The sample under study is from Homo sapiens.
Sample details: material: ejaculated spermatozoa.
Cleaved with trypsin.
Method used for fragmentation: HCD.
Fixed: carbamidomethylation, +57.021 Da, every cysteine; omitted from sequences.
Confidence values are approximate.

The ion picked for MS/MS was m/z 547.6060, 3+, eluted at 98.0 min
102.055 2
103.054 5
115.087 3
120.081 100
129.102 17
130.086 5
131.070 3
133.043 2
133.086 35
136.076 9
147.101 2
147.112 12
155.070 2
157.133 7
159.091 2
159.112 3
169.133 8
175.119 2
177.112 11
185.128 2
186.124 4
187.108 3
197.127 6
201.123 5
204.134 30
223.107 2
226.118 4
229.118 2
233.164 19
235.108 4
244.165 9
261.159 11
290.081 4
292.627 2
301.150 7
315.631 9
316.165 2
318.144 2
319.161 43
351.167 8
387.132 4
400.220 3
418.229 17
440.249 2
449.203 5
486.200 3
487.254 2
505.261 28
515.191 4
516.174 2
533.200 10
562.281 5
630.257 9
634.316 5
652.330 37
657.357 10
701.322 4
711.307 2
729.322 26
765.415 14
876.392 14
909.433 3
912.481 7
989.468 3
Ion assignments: E immonium (102.06), F immonium (120.08), y1-H2O (129.10), y1-NH3 (130.09), C(cam) immonium (133.04), y1 (147.11), int PV-CO (169.13), y2-H2O (186.12), y2-NH3 (187.11), int PV (197.13), y2 (204.13), b2-H2O (226.12), int FL-CO (233.16), int FS (235.11), int FL (261.16), int CE (290.08), y3-H2O (301.15), b5^2 (315.63), y3 (319.16), b3-NH3 (387.13), y4-H2O (400.22), y4 (418.23), int FSVN[Deamidated] (449.20), int CEPV (486.20), y5-H2O (487.25), y5 (505.26), b4-H2O (515.19), b4-NH3 (516.17), b4 (533.20), b5 (630.26), y6-H2O (634.32), y6 (652.33), b6-H2O (711.31), b6 (729.32), y7 (765.42), b7 (876.39), y8 (912.48), b8 (989.47)
Peptide: DKCEPVFLFSVN[Deamidated]GK
Confidence in the match: very strong, 99%
Molecular formula: C74H113N17O23S
Precursor mass error: +2.8 ppm
Backbone bonds with an ion: 10 of 13
Taxon: Homo sapiens
Neutral mass: 1639.796 Da
Residues whose order the peaks leave open: D1-E4